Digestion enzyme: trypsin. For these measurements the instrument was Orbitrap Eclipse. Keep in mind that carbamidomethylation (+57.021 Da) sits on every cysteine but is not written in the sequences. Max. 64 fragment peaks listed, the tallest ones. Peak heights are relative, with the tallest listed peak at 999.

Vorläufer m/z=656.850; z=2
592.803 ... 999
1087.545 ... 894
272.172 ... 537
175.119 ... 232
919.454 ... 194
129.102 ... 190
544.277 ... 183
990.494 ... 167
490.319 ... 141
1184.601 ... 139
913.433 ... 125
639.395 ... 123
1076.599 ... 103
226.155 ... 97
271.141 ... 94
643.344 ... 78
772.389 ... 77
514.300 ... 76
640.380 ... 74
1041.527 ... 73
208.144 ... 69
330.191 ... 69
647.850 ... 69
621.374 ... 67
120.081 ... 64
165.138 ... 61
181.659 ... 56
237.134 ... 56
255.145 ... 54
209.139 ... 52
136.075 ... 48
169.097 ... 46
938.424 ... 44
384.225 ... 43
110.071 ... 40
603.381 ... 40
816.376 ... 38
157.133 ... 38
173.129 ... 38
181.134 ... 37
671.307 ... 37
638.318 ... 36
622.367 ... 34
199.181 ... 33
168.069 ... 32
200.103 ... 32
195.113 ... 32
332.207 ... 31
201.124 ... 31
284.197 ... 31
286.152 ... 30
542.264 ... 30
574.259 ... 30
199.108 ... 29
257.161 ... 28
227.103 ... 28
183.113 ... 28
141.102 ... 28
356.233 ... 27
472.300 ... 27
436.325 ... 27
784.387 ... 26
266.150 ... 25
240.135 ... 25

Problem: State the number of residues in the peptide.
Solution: 11 residues in total.

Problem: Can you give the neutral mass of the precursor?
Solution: 1311.685 Da, the result of (m/z minus 1.00728) times 2.

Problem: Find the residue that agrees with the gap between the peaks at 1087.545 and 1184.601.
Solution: The two peaks differ by 97.056; this matches proline (P), residue mass 97.053.

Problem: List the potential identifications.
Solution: KPPAFEELEPR
Est. probability: 99%

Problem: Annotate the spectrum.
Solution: 592.803 [y10^2]; 1087.545 [y9]; 272.172 [y2]; 175.119 [y1]; 919.454 [y7]; 544.277 [y9^2]; 990.494 [y8]; 1184.601 [y10]; 226.155 [b2]; 643.344 [y5]; 772.389 [y6]; 514.300 [y4]; 1041.527 [b9]; 208.144 [b2-H2O]; 647.850 [parent-H2O^2]; 120.081 [imm. F]; 255.145 [y2-NH3]; 169.097 [int(PA)]; 671.307 [int(PPAFEE)]; 195.113 [int(PP)]; 542.264 [int(PPAFE)]; 199.108 [int(EP-CO)]; 227.103 [int(EP)]; 141.102 [int(PA-CO)]; 266.150 [int(PPA)]

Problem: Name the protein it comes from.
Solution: ATP synthase subunit beta (atpD, P9WPU5), residues 134 to 144.

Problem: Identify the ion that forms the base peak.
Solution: The peak at m/z 592.803 is y10^2: the last 10 residues (PPAFEELEPR), charge 2+.

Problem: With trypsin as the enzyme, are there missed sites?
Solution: It has none.

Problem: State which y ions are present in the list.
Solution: y1, y2, y4, y5, y6, y7, y8, y9 and y10.